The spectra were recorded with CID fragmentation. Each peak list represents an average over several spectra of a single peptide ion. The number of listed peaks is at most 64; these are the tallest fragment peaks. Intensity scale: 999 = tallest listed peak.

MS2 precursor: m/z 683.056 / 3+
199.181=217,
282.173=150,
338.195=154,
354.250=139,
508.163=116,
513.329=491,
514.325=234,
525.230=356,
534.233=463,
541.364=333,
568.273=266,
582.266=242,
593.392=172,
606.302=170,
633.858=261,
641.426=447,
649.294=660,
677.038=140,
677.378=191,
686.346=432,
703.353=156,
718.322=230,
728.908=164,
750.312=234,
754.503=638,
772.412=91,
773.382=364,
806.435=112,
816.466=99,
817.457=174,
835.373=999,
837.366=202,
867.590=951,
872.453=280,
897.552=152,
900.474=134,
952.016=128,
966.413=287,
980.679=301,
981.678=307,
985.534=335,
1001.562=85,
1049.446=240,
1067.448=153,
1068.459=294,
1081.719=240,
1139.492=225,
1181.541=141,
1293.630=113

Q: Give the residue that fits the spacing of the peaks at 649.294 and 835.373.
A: The spacing of 186.079 matches tryptophan (W), whose residue mass is 186.079.

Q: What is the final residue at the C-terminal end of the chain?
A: K = lysine.

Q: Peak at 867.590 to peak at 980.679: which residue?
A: Gap of 113.089 observed, consistent with residue mass 113.084 for leucine or isoleucine (L/I).

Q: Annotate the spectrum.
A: {"y5": 513.329, "y6 +K": 641.426, "y7 +L": 754.503, "y8 +L": 867.590, "y9 +L": 980.679, "y10 +T": 1081.719, "y10^2": 541.364, "b6": 649.294, "b7 +W": 835.373, "b8 +M": 966.413, "b9 +T": 1067.448, "b9^2": 534.233, "b11 +LL": 1293.630, "b9-H2O": 1049.446, "b9-H2O^2": 525.230, "b10-NH3^2": 582.266, "parent-H2O^3": 677.038, "parent-NH3^3": 677.378, "y5 M+1": 514.325, "y9 M+1": 981.678}

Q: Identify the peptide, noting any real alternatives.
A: {"RQGYSGWMTLLLKPVGLK": 0.99}

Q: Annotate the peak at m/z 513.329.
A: The peak at m/z 513.329 is the ion y5, which here means the last 5 residues (PVGLK), charge 1+.

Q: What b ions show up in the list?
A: b6, b7, b8, b9 and b11.

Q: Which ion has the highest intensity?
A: mz=835.373; ion=b7; description=the first 7 residues (RQGYSGW), charge 1+